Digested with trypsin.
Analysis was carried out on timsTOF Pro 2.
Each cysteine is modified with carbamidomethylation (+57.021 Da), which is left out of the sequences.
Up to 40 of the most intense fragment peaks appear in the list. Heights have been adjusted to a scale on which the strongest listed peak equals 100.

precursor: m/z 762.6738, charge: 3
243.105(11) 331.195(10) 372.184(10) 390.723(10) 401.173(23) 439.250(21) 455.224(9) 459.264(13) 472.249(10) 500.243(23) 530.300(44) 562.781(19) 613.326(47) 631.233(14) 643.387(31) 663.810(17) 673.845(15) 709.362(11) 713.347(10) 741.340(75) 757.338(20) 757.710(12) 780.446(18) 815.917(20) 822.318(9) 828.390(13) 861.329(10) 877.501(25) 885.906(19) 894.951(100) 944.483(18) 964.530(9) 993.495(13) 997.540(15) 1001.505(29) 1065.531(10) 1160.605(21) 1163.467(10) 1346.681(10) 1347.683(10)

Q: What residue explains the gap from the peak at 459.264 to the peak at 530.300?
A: Taking the difference yields 71.036, in agreement with alanine (A), residue mass 71.037.

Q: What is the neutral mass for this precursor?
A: The m/z less the proton mass (1.00728), all multiplied by 3, is 2285.000 Da.

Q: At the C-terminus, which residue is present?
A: That is arginine (R).

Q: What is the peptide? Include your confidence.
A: [Gln->pyro-Glu]-QM[Oxidation]EKDETVSDCSPHIANIGR, 0.99

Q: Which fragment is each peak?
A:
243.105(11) [unknown] 331.195(10) [unknown] 372.184(10) [unknown] 390.723(10) [y7++] 401.173(23) [unknown] 439.250(21) [y8++] 455.224(9) [unknown] 459.264(13) [y4] 472.249(10) [unknown] 500.243(23) [unknown] 530.300(44) [y5] 562.781(19) [y10++] 613.326(47) [unknown] 631.233(14) [b5] 643.387(31) [y6] 663.810(17) [y12++] 673.845(15) [unknown] 709.362(11) [unknown] 713.347(10) [y13++] 741.340(75) [parent-CH4SO+++] 757.338(20) [unknown] 757.710(12) [unknown] 780.446(18) [y7] 815.917(20) [unknown] 822.318(9) [b14++] 828.390(13) [y15++] 861.329(10) [b7] 877.501(25) [y8] 885.906(19) [y16++] 894.951(100) [unknown] 944.483(18) [unknown] 964.530(9) [y9] 993.495(13) [unknown] 997.540(15) [unknown] 1001.505(29) [unknown] 1065.531(10) [unknown] 1160.605(21) [unknown] 1163.467(10) [unknown] 1346.681(10) [unknown] 1347.683(10) [unknown]
Probable second peptide in the scan: ASQNVGTNVAWYQQKPGQSPK (3+), giving 331.195 -> y3 | 401.173 -> b4 | 500.243 -> b5 | 613.326 -> y6 | 997.540 -> y9 | 1160.605 -> y10 | 1346.681 -> y11